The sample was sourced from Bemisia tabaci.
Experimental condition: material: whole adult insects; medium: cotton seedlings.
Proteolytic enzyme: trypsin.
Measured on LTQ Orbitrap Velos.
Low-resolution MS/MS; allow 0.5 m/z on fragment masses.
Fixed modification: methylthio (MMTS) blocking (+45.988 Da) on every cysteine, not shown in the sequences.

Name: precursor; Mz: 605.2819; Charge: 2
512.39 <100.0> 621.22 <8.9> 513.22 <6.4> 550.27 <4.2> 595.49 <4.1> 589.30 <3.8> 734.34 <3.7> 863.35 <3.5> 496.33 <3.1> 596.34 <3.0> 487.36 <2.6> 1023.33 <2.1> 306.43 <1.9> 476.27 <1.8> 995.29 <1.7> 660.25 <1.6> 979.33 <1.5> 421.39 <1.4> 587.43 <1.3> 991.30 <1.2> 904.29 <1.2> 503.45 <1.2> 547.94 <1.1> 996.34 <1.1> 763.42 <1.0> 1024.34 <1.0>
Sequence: FAQEIAEDMR
How sure: 0.99
Other contenders: none close
Modifications: none
Formula: C51H80N14O18S
Calculated monoisotopic mass: 1208.5496 Da
Precursor mass error: -0.3 ppm
Matched intensity: 18%
Bond coverage: 5 of 9
Residues the ladder does not order: F1-A2, E7-R10
What each peak is:
621.22: y5
550.27: y4
589.30: b5
734.34: y6
863.35: y7
496.33: y8^2
487.36: y8-H2O^2